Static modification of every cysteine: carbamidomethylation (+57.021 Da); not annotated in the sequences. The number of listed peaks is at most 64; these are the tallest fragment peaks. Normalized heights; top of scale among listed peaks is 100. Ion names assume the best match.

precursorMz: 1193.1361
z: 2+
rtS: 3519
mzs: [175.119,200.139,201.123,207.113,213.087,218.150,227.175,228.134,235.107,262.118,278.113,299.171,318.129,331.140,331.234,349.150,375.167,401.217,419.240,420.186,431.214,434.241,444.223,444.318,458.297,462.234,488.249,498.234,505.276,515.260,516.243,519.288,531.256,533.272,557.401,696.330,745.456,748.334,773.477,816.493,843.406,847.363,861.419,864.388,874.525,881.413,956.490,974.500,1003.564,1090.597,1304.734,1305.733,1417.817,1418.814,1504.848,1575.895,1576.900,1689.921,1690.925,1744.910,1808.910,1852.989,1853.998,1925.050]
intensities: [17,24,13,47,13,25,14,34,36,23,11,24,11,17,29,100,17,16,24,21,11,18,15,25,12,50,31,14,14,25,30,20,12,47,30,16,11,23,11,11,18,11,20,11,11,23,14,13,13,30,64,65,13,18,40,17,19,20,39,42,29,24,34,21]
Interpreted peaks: 218.15 = y2, 331.23 = y3, 444.32 = y4, 557.40 = y5, 773.48 = y7, 874.53 = y8, 1003.56 = y9, 1090.60 = y10, 1304.73 = y12, 1417.82 = y13, 1504.85 = y14, 1575.90 = y15, 1689.92 = y16, 1852.99 = y17, 235.11 = b2, 349.15 = b3, 462.23 = b4, 533.27 = b5, 696.33 = b6, 881.41 = b8, 200.14 = y2-18, 201.12 = y2-17, 331.14 = b3-18, 444.22 = b4-18, 515.26 = b5-18, 516.24 = b5-17, 864.39 = b8-17, 207.11 = a2, 434.24 = a4, 505.28 = a5, 227.18 = int(IL), 228.13 = int(NL), 262.12 = int(FN), 278.11 = int(YN), 299.17 = int(NLA), 318.13 = int(TSE), 420.19 = int(AYNA), 431.21 = int(LTSE), 1305.73 = y12 isotope, 1418.81 = y13 isotope, 1576.90 = y15 isotope, 1690.93 = y16 isotope, 1854.00 = y17 isotope
Best match: SFNLAYNASILTSETTDLLLAK - near certain
Modifications: none; Elemental formula: C107H173N25O36; Mass error: +4.2 ppm; Cleavages seen: 17 of 21; From protein: Large ribosomal subunit protein uL10 (rpl10, O27717); Position in protein: 247-268; Organism: Methanothermobacter thermautotrophicus; Observed mass: 2384.258 Da; Residues whose order the peaks leave open: S1-F2, L11-T12, T16-D17, A21-K22

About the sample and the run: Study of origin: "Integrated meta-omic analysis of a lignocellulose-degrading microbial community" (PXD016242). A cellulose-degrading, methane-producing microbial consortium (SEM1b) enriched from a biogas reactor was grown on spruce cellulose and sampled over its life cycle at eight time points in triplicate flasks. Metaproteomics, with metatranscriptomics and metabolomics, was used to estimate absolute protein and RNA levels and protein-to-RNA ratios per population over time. The sample: organism: SEM1b microbial consortium (Ruminiclostridium thermocellum, Coprothermobacter proteolyticus, Methanothermobacter thermautotrophicus and others); material: cells from culture; medium: spruce cellulose medium; time: 18 h. The peptides result from digestion with trypsin. Instrument = Q Exactive; fragmentation = HCD.